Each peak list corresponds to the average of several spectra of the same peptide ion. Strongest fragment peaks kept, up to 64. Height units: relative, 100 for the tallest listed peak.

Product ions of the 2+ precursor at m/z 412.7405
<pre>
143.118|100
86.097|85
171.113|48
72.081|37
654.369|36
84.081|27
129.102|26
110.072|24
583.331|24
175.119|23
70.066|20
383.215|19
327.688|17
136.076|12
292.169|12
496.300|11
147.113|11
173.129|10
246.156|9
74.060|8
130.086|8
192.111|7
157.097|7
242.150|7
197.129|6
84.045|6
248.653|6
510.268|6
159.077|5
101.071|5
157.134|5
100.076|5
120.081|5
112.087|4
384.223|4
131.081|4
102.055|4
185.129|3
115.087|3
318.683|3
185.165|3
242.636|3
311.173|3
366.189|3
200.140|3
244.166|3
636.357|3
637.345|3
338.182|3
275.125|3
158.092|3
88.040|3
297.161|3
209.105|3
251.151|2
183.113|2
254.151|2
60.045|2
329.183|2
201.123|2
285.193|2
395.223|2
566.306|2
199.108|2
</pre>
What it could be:
* GLASLHAR | 99%
Mods: none; Chemical formula: C35H61N13O10; Theoretical neutral mass: 823.4664 Da; Explained intensity: 68%; Bond coverage: 6 of 7; From protein: DNA-directed RNA polymerase subunit beta' (rpoC, P0A8T7); Organism: Escherichia coli; Order not shown by the fragments: G1-L2
What each peak is:
175.119  y1
246.156  y2
383.215  y3
496.300  y4
248.653  y4^2+
583.331  y5
292.169  y5^2+
654.369  y6
327.688  y6^2+
171.113  b2
242.150  b3
329.183  b4
158.092  y1-17
366.189  y3-17
566.306  y5-17
636.357  y6-18
637.345  y6-17
318.683  y6-18^2+
311.173  b4-18
143.118  a2
131.081  internal AS-28
157.134  internal LA-28
159.077  internal AS
173.129  internal SL-28
183.113  internal SL-18
185.129  internal LA
201.123  internal SL
209.105  internal HA
251.151  internal LH
338.182  internal SLH
60.045  imm. S
86.097  imm. L/I
110.072  imm. H
112.087  imm. R-17
384.223  y3 M+1

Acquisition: The sample derives from Escherichia coli. The data were collected using HCD fragmentation.